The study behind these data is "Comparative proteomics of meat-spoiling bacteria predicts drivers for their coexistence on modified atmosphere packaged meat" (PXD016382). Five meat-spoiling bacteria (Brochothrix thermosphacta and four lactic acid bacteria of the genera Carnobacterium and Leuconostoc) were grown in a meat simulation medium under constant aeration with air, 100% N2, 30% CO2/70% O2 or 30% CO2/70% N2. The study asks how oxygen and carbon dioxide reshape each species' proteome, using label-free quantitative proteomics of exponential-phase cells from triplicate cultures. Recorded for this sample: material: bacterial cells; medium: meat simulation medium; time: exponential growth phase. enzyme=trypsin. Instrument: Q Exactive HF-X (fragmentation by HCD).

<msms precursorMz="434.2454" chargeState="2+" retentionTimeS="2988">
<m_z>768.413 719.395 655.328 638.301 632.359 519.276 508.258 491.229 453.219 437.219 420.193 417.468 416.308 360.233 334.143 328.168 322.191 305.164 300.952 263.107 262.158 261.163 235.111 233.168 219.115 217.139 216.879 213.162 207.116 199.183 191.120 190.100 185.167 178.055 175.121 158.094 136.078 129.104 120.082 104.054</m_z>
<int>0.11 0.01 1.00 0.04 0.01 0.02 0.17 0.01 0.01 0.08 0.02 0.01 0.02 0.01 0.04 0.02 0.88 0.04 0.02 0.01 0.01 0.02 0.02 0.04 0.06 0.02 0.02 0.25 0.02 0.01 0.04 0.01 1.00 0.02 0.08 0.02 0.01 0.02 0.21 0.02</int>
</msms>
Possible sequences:
1. VIFADFR (confident, 99%)
PTMs: none | Molecular formula: C42H62N10O10 | Monoisotopic mass: 866.4650 Da | Mass error: +12.9 ppm | Intensity explained: 94% | Bonds covered: 6 of 6 | Order taken from the database: none
Ions assigned:
| m/z | ion |
|---|---|
| 120.082 | imm F |
| 158.094 | y1-NH3 |
| 175.121 | y1 |
| 185.167 | a2 |
| 191.120 | int FA-CO |
| 213.162 | b2 |
| 219.115 | int FA |
| 233.168 | int IF-CO |
| 235.111 | int DF-CO |
| 261.163 | int IF |
| 263.107 | int DF |
| 305.164 | y2-NH3 |
| 322.191 | y2 |
| 328.168 | y5^2 |
| 334.143 | int FAD |
| 360.233 | b3 |
| 420.193 | y3-NH3 |
| 437.219 | y3 |
| 491.229 | y4-NH3 |
| 508.258 | y4 |
| 638.301 | y5-NH3 |
| 655.328 | y5 |
| 768.413 | y6 |